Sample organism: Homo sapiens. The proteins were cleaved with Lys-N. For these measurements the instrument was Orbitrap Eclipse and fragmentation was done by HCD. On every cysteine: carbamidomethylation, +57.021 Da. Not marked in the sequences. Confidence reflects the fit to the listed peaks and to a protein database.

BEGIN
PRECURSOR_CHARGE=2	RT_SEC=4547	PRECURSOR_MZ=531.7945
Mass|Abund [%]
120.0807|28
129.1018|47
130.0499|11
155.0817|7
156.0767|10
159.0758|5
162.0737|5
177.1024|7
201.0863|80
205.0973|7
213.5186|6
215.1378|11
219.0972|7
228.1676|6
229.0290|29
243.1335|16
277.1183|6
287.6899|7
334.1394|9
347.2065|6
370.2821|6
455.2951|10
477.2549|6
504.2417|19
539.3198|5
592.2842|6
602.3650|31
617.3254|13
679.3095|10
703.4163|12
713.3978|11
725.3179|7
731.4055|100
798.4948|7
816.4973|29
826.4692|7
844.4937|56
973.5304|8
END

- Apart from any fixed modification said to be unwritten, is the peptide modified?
  No reportable modification.

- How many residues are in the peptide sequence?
  10 residues long.

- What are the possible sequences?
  {"KVGLGFELEA": "99%"}

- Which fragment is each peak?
  120.0807: F immonium, 177.1024: int. GF-CO, 201.0863: y2-H2O+, 205.0973: int. GF, 215.1378: int. EL-CO, 219.0972: y2+, 228.1676: b2+, 243.1335: int. EL, 277.1183: int. FE, 334.1394: int. GFE, 455.2951: b5+, 602.3650: b6+, 713.3978: b7-H2O+, 731.4055: b7+, 816.4973: a8+, 826.4692: b8-H2O+, 844.4937: b8+, 973.5304: b9+

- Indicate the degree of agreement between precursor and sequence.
  Theoretical m/z = 531.7951, thus error = -1.2 ppm.

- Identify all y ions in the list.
  y2.

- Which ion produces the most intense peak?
  It is b7+ at m/z 731.4055: the first 7 residues (KVGLGFE), charge 1+.

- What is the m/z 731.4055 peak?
  It is b7+ at m/z 731.4055: the first 7 residues (KVGLGFE), charge 1+.